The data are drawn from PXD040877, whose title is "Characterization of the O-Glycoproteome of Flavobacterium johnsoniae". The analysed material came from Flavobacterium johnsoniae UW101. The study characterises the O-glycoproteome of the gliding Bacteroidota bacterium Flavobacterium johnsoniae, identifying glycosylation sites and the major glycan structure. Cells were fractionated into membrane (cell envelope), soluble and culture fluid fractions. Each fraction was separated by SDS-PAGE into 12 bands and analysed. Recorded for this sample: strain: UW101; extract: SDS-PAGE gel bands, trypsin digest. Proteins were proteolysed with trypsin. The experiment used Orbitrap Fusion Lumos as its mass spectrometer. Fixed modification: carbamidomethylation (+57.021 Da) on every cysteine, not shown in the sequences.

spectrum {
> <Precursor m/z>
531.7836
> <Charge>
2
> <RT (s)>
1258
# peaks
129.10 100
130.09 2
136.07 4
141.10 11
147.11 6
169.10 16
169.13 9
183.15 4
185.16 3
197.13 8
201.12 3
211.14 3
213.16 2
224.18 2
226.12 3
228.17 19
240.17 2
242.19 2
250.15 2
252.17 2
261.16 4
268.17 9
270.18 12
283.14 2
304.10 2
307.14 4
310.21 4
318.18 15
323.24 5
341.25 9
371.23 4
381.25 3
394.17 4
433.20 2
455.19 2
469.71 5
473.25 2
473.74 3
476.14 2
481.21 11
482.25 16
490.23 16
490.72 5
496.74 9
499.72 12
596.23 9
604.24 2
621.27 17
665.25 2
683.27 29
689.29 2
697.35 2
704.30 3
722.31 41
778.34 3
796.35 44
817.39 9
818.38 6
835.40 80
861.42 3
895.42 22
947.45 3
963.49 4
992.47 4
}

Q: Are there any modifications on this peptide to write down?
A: None.

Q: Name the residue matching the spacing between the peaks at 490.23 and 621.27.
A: The gap amounts to 131.04; the matching residue is methionine (M) at residue mass 131.04.

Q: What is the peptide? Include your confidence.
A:
* VKLTMGDGNK, 0.99

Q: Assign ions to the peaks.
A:
- 129.10: y1-H2O+
- 130.09: y1-NH3+
- 147.11: y1+
- 211.14: b2-NH3+
- 228.17: b2+
- 242.19: int KL
- 261.16: y2+
- 304.10: int MGD
- 318.18: y3+
- 323.24: b3-H2O+
- 341.25: b3+
- 433.20: y4+
- 473.25: y9-H2O++
- 473.74: y9-NH3++
- 482.25: y9++
- 490.23: y5+
- 604.24: y6-NH3+
- 621.27: y6+
- 704.30: y7-H2O+
- 722.31: y7+
- 817.39: y8-H2O+
- 835.40: y8+
- 963.49: y9+